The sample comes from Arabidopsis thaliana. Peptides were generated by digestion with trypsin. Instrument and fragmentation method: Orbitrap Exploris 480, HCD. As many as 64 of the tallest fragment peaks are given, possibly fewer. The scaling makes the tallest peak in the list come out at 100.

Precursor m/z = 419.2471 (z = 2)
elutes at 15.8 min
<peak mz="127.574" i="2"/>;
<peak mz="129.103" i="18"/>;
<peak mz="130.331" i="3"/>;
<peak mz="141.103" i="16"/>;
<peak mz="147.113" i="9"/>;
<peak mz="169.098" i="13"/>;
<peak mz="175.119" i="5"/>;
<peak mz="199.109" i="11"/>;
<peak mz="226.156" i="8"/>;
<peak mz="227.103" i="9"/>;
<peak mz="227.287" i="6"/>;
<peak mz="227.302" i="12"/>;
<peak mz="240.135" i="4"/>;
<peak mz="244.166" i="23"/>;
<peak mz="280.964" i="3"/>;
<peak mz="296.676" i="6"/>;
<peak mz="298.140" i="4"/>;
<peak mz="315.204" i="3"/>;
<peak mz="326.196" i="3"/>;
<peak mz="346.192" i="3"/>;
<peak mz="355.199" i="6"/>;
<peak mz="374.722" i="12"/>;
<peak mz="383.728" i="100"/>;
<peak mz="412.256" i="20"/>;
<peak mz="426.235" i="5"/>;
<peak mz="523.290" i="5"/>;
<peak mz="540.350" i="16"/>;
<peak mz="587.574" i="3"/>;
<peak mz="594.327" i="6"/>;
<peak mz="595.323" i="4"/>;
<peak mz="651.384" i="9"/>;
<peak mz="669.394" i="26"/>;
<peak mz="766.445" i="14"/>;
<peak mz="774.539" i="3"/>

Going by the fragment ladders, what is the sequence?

From precursor m/z 419.2471 and charge 2+, the neutral mass comes to 836.480 Da.

Starting from water plus a proton (19.018), the y series reads from the C-terminus:
y1 147.113: +128.095 = K
y2 244.166: +97.053 = P
y3 315.204: +71.038 = A
y4 412.256: +97.052 = P
y5 540.350: +128.094 = K
y6 669.394: +129.044 = E
y7 766.445: +97.051 = P
Delta (MH+ - last y): 71.04 = A

b ions in order from the N-terminus, measured from a proton (1.007):
b2 169.098: +168.091 = tentatively A + P, order unknown
b3 298.140: +129.042 = E
b4 426.235: +128.095 = K
b5 523.290: +97.055 = P
b6 594.327: +71.037 = A
Going from the last b ion to the whole peptide (MH+ minus water): 225.15 = tentatively K + P, order unknown

APEKPAPK is the matched peptide, and its calculated mass is 836.476 Da.

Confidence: 99%
Labelled peaks:
y1	147.11
y2	244.17
y3	315.20
y4	412.26
y5	540.35
y6	669.39
y7	766.45
y7 2+	383.73
b2	169.10
b3	298.14
b4	426.24
b5	523.29
b6	594.33
b7 2+	346.19
y1-H2O	129.10
y2-H2O	226.16
y6-H2O	651.38
y6-H2O 2+	326.20
y7-H2O 2+	374.72
a2	141.10
int PE-CO	199.11
int PE	227.10
int PEK	355.20